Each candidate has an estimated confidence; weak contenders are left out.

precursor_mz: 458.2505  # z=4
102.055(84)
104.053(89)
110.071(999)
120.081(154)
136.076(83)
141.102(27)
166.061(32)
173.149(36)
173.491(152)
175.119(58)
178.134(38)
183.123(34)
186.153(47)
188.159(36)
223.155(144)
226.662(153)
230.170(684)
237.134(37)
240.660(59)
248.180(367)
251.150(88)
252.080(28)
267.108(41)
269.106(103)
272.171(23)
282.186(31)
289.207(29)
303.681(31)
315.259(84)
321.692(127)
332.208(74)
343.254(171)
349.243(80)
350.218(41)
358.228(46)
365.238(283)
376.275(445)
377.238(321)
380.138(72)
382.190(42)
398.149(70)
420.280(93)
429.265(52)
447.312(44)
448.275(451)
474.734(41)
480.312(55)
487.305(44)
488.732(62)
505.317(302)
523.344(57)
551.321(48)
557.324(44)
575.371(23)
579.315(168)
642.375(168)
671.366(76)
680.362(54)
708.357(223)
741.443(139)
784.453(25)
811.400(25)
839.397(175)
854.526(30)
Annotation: immonium E = 102.055 | immonium M = 104.053 | immonium H = 110.071 | immonium F = 120.081 | int(HI-CO) = 223.155 | cleaved tag = 230.170 | int(VH) = 237.134 | int(HI) = 251.150 | int(HE) = 267.108 | int(MH) = 269.106 | y3++ = 321.692 | a1 = 349.243 | int(HIV) = 350.218 | y1 = 376.275 | b1 = 377.238 | int(EMH-H2O) = 380.138 | int(MHI) = 382.190 | int(EMH) = 398.149 | a2 = 420.280 | b2 = 448.275 | y2-H2O = 487.305 | b6++ = 488.732 | y2 = 505.317 | a3 = 551.321 | b3 = 579.315 | y3 = 642.375 | a4 = 680.362 | b4 = 708.357 | y4 = 741.443 | a5 = 811.400 | b5 = 839.397 | y5 = 854.526
Suggested sequence: [TMT6plex]-FAMEMHIVHEK[TMT6plex] - 0.99
Formula: C77[13C]8H134N18[15N]2O20S2
Error: -0.3 ppm
Matched intensity: 71%
Bond coverage: 10 of 10
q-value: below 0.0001
Observed mass: 1828.973 Da

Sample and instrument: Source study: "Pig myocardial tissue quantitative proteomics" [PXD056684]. Material from Sus scrofa domesticus was analysed. Sample details: strain: Large White; material: myocardial tissue. The proteins underwent trypsin digestion. The peptide ions were fragmented by HCD; the mass spectrometer was Orbitrap Fusion.